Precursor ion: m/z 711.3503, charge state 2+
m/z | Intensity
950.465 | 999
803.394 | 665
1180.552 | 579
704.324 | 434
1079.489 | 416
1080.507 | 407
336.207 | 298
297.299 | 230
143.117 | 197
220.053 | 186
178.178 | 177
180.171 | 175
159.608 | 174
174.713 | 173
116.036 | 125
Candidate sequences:
1. GIATEFVDEAVDR 90%
Mods: none
Chemical formula: C61H96N16O23
Calculated monoisotopic mass: 1420.6834 Da
Precursor mass error: +1.8 ppm
Explained intensity: 55%
Backbone bonds with an ion: 4 of 12
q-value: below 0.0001
Measured neutral mass: 1420.686 Da
Order taken from the database: G1-A3, T4-E5, D8-R13
Assigned peaks: 704.324 is y6; 803.394 is y7; 950.465 is y8; 1180.552 is y10; 143.117 is a2

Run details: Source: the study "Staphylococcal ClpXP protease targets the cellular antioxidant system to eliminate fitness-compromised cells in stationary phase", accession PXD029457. Source species: Staphylococcus aureus. Digest: trypsin. The experiment used Orbitrap Fusion Lumos as its mass spectrometer.